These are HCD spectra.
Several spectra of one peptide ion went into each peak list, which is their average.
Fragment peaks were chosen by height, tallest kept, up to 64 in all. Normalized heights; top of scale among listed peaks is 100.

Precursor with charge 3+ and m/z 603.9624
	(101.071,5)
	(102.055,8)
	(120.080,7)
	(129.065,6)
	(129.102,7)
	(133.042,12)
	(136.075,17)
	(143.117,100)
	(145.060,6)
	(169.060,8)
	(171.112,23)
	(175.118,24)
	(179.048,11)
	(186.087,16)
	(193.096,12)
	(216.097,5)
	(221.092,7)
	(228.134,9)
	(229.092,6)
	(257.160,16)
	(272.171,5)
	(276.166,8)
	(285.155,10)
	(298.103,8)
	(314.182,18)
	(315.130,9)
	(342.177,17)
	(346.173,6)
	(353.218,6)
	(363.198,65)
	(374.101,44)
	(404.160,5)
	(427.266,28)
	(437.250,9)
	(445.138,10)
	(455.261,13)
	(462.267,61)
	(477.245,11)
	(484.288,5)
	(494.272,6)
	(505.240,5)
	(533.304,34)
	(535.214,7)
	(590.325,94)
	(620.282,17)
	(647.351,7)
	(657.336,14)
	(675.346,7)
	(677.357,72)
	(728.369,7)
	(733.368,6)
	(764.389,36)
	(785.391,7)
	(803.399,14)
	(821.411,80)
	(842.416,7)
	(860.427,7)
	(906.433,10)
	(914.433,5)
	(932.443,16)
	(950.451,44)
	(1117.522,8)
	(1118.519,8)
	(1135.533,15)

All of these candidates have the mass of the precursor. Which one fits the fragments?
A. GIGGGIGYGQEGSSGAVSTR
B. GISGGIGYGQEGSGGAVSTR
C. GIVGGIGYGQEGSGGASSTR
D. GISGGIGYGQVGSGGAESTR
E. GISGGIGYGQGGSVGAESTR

GIGGGIGYGQEGSSGAVSTR, listed as A. Looking at matched b and y ions, we get 18 for A, 8 for B, 4 for C, 5 for D and 5 for E.

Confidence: 99%
Peak annotations: 175.12: y_1 | 276.17: y_2 | 363.20: y_3 | 462.27: y_4 | 533.30: y_5 | 590.33: y_6 | 677.36: y_7 | 764.39: y_8 | 821.41: y_9 | 950.45: y_10 | 1135.53: y_12 | 171.11: b_2 | 228.13: b_3 | 285.16: b_4 | 342.18: b_5 | 455.26: b_6 | 675.35: b_8 | 860.43: b_10 | 346.17: y_3-NH3 | 803.40: y_9-H2O | 932.44: y_10-H2O | 1117.52: y_12-H2O | 437.25: b_6-H2O | 494.27: b_7-H2O | 657.34: b_8-H2O | 842.42: b_10-H2O | 143.12: a_2 | 257.16: a_4 | 314.18: a_5 | 427.27: a_6 | 647.35: a_8 | 129.07: int(GA) | 145.06: int(GS) | 186.09: int(GQ) | 193.10: int(GY-CO) | 216.10: int(SGA) | 221.09: int(GY) | 315.13: int(GQE) | 101.07: Imm-Q | 102.06: Imm-E | 136.08: Imm-Y | 1118.52: y_12-H2O M+1